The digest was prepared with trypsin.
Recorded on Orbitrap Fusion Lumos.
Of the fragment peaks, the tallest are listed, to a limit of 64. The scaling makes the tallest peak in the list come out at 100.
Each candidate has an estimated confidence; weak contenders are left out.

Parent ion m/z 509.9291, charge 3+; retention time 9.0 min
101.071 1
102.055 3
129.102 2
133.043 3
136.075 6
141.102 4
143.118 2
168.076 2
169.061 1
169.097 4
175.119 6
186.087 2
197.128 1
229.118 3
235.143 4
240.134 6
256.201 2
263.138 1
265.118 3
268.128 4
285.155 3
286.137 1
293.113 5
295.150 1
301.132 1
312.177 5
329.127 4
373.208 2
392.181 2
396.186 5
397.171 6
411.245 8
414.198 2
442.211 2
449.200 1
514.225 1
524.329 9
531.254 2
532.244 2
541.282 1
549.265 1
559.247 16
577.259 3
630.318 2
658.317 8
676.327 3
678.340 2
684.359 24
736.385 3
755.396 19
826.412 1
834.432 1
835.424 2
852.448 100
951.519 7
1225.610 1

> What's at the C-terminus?
Arginine, symbol R.

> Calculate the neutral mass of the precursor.
1526.765 Da. Working: subtract the proton mass 1.00728 from the m/z, then multiply by 3.

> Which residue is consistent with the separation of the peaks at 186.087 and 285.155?
A residue mass of 99.068, that of valine (V), matches the observed gap of 99.068.

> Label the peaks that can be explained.
y1 +R 175.119, y2 +H 312.177, y3 +V 411.245, y4 +L 524.329, y5 +C[Carbamidomethyl] 684.359, y6 +A 755.396, y7 +P 852.448, y8 +V 951.519, b2 +QG 186.087, b3 +V 285.155, b4 +E 414.198, b5 +Y 577.259, b6 +V 676.327, y2-NH3 295.150, y7-NH3 835.424, y10-H2O 1225.610, b2-H2O 168.076, b2-NH3 169.061, b3-NH3 268.128, b4-H2O 396.186, b4-NH3 397.171, b5-H2O 559.247, b6-H2O 658.317, b8-H2O 826.412, a1 101.071, a5 549.265, internal PA-CO 141.102, internal PA 169.097, internal VP 197.128, internal VE 229.118, internal YV-CO 235.143, internal YV 263.138, internal EY-CO 265.118, internal GVE 286.137, internal EY 293.113, internal PAC[Carbamidomethyl] 329.127, internal VEY 392.181, internal PAC[Carbamidomethyl]L 442.211, internal GVEY 449.200, internal PAC[Carbamidomethyl]LV 541.282, internal PAC[Carbamidomethyl]LVH 678.340, E immonium 102.055, C(cam) immonium 133.043, Y immonium 136.075

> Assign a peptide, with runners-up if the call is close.
QGVEYVPAC[Carbamidomethyl]LVHR
Assignment confidence: 99%

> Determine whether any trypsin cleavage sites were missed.
No missed cleavages.

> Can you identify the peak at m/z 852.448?
That's y7 at m/z 852.448, in other words the last 7 residues (PACLVHR), charge 1+.